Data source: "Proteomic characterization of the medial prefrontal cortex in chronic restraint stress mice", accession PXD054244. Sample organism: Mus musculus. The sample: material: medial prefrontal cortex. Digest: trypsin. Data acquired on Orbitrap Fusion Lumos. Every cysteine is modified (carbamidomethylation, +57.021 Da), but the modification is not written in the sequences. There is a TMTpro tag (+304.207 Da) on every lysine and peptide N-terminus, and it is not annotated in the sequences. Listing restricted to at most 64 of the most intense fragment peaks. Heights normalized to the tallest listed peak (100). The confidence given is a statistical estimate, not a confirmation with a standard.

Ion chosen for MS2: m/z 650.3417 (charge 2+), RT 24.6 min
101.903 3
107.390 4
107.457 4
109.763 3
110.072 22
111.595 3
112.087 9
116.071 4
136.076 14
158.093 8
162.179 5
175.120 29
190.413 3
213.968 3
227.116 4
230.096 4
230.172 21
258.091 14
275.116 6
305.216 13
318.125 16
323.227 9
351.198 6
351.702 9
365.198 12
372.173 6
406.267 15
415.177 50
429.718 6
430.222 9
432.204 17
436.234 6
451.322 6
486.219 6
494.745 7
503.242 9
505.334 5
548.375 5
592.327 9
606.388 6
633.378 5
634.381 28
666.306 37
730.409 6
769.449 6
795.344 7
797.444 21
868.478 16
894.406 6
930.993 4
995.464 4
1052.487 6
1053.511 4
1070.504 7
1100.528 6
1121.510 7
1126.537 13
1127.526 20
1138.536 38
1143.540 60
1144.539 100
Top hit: TVEYAPCR (almost certain, 99%)
PTMs: only the fixed ones
Molecular formula: C50[13C]7H91N13[15N]2O17S
Precursor mass error: +5.8 ppm
Matched intensity: 40%
Bond coverage: 6 of 7
From protein: Integrin alpha-V (Itgav, P43406)
Order taken from the database: P6-C7
Ion assignments:
mz,ion
112.09,immonium R-NH3
136.08,immonium Y
158.09,y(1)-NH3+
175.12,y(1)+
305.22,intact tag
318.13,y(2)-NH3+
406.27,b(1)+
415.18,y(3)-NH3+
432.20,y(3)+
486.22,y(4)-NH3+
503.24,y(4)+
505.33,b(2)+
606.39,a(3)+
634.38,b(3)+
666.31,y(5)+
769.45,a(4)+
795.34,y(6)+
797.44,b(4)+
868.48,b(5)+
894.41,y(7)+